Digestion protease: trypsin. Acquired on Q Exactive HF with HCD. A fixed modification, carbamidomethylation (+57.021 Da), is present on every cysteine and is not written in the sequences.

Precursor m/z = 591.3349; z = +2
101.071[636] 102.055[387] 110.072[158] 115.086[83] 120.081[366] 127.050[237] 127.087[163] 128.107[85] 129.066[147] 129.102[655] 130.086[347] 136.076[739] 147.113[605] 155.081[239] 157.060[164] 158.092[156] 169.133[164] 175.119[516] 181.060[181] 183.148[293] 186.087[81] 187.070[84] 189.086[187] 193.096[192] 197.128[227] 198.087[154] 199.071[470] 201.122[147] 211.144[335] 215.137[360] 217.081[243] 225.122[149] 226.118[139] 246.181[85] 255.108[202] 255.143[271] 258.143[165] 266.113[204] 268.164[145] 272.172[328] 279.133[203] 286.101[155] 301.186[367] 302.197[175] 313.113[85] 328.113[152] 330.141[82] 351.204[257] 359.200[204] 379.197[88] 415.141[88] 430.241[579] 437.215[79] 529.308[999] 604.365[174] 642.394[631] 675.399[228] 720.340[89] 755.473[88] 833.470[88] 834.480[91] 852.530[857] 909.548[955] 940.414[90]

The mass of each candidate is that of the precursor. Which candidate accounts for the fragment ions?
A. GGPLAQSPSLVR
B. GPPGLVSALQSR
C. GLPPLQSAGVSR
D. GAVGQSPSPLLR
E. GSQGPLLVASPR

(E)
Matched b and y ions by option: 1 for A, 2 for B, 2 for C, 2 for D and 10 for E.

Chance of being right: 0.99
Interpreted peaks: 101.071 imm. Q, 127.050 b(2)-H2O, 158.092 y(1)-NH3, 175.119 y(1), 255.108 b(3)-H2O, 255.143 y(2)-NH3, 258.143 internal VAS, 268.164 internal GPL, 272.172 y(2), 313.113 b(4)-NH3, 330.141 b(4), 359.200 y(3), 430.241 y(4), 529.308 y(5), 642.394 y(6), 755.473 y(7), 852.530 y(8), 909.548 y(9)